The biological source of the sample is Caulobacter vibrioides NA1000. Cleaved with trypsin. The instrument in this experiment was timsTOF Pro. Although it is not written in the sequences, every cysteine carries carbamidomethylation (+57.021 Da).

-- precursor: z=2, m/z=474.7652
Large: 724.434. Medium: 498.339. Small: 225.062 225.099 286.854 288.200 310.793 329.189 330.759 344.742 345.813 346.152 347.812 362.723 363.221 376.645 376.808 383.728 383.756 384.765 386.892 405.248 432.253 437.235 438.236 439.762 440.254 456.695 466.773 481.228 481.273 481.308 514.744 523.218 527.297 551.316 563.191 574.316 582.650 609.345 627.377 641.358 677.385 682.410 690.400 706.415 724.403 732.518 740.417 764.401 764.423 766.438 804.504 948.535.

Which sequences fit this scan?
{"SHPEPLIR": "95%"}

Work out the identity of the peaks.
225.099  b2
288.200  y2
362.723  y6^2+
437.235  PEPL internal
481.308  y4-NH3
498.339  y4
627.377  y5
706.415  y6-H2O
724.434  y6

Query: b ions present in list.
b2.

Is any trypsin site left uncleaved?
None were missed.

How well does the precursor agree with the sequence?
Error -3.2 ppm vs. calculated m/z 474.7667.

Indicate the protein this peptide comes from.
Protease HtpX homolog (htpX, B8H051), residues 64 to 71.